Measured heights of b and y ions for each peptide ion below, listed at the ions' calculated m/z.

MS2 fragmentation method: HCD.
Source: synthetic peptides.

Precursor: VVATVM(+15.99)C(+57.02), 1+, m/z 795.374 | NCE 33
179.048/4.0% = y1; 199.144/15.0% = b2;
270.181/10.0% = b3; 326.084/100.0% = y2;
371.229/20.0% = b4; 425.152/19.0% = y3;
470.297/6.0% = b5; 526.200/4.0% = y4;
597.237/4.0% = y5

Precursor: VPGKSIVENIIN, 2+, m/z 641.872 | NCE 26
133.061/5.0% = y1; 197.128/3.0% = b2;
246.145/20.0% = y2; 341.218/3.0% = b7++;
359.229/1.0% = y3; 382.245/2.0% = b4;
462.761/35.0% = b9++; 519.303/100.0% = b10++;
575.845/20.0% = b11++; 582.361/9.0% = b6;
592.338/14.0% = y11++; 602.314/1.0% = y5;
681.429/14.0% = b7; 810.472/14.0% = b8;
924.515/49.0% = b9; 1037.599/87.0% = b10;
1086.615/3.0% = y10; 1150.683/5.0% = b11;
1183.668/2.0% = y11

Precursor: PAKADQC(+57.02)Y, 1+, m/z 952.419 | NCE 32
169.097/24.0% = b2; 297.192/56.0% = b3;
342.112/39.0% = y2; 368.229/72.0% = b4;
470.170/14.0% = y3; 483.256/100.0% = b5;
585.197/14.0% = y4; 611.315/68.0% = b6;
771.345/51.0% = b7; 784.329/55.0% = y6